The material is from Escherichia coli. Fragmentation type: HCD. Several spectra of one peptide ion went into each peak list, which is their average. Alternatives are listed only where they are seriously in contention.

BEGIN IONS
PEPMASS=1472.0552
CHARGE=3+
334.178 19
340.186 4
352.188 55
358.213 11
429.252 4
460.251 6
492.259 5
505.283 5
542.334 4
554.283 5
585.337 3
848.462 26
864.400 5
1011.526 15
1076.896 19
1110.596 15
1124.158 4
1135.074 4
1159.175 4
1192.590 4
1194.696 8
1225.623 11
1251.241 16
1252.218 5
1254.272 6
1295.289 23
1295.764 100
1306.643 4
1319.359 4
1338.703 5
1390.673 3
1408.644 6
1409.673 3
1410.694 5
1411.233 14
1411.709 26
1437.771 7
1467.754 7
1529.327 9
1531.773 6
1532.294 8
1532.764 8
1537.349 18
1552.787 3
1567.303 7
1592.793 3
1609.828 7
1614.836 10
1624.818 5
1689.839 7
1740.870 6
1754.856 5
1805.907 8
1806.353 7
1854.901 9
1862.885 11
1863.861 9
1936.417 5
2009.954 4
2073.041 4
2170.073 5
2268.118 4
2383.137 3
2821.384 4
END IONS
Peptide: IAPIFFN(deam)TMEDAGALPIEVDVSN(deam)LNMGDVIDVYPYKGEVR (0.90); else IAPIFFN(deam)TMEDAGALPIEVDVSNLN(deam)MGDVIDVYPYKGEVR (0.10)
Positional isomers that this scan does not fully resolve.
Elemental formula: C199H305N45O64S2; Species: Escherichia coli; Order taken from the database: I1-A2, P3-F5, F6-N7, T8-A12, A14-L15, E18-V19, S22-L24, P34-K36, G37-R40
Annotated peaks (first sequence): [(460.251, "y4+"), (848.462, "y7+"), (1011.526, "y8+"), (1110.596, "y9+"), (1225.623, "y10+"), (1338.703, "y11+"), (1437.771, "y12+"), (1552.787, "y13+"), (1609.828, "y14+"), (1740.870, "y15+"), (1854.901, "y16+"), (2170.073, "y19+"), (1135.074, "y20++"), (1192.590, "y21++"), (1306.643, "y23++"), (1411.709, "y25++"), (1532.294, "y28++"), (1805.907, "y33++"), (1410.694, "y38+++"), (542.334, "b5+"), (1408.644, "b13+"), (1592.793, "b15+"), (1689.839, "b16+"), (1390.673, "b13-H2O+"), (340.186, "internal PIE"), (358.213, "internal PIF"), (429.252, "internal APIF"), (505.283, "internal PIFF"), (554.283, "internal PIEVD")]